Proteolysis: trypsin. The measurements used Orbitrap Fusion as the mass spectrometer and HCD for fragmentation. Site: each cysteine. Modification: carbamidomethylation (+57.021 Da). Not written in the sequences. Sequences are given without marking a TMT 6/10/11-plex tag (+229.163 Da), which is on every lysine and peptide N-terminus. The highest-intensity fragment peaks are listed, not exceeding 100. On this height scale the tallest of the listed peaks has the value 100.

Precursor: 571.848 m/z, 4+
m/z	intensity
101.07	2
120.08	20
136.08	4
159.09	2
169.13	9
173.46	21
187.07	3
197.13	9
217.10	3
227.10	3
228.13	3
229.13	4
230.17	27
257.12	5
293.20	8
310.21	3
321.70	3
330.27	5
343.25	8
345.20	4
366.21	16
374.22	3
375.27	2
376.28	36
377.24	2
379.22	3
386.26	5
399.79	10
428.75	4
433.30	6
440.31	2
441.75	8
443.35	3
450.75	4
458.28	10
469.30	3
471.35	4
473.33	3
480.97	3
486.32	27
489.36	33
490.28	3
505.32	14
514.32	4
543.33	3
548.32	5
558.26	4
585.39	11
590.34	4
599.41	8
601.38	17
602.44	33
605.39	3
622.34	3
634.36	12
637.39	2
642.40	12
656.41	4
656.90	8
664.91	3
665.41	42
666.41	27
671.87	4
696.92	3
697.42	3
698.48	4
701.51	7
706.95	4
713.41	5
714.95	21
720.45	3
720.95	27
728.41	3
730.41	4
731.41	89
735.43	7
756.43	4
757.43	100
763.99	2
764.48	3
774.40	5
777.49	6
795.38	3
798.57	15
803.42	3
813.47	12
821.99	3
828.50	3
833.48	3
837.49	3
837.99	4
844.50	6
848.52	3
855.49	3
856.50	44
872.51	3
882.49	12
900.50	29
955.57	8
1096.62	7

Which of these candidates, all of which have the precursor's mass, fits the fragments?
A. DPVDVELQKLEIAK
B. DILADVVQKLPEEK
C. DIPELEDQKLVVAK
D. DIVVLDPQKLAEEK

DILADVVQKLPEEK, labeled B. Counting the matched b and y ions gives 2 for A, 19 for B, 3 for C and 6 for D.

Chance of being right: 0.99
Peak assignments: 757.43 is b5, 731.41 is y4, 856.50 is b6, 665.41 is y7^2, 376.28 is y1, 486.32 is int QK, 720.95 is b9^2, 230.17 is tag ion, 714.95 is y8^2, 601.38 is y6^2, 366.21 is y4^2, 505.32 is y2, 634.36 is y3, 642.40 is b4, 813.47 is y10-17^2, 585.39 is int VQK, 458.28 is b2, 656.90 is y7-17^2, 599.41 is int QKL, 955.57 is b7, 777.49 is b10^2, 844.50 is y5, 471.35 is int KL, 656.41 is y7-18^2, 345.20 is b1, 698.48 is int VQKL, 187.07 is int AD, 228.13 is int VQ, 821.99 is y10^2, 764.48 is y9^2, 227.10 is int PE, 828.50 is a6, 443.35 is int KL-28, 101.07 is imm. Q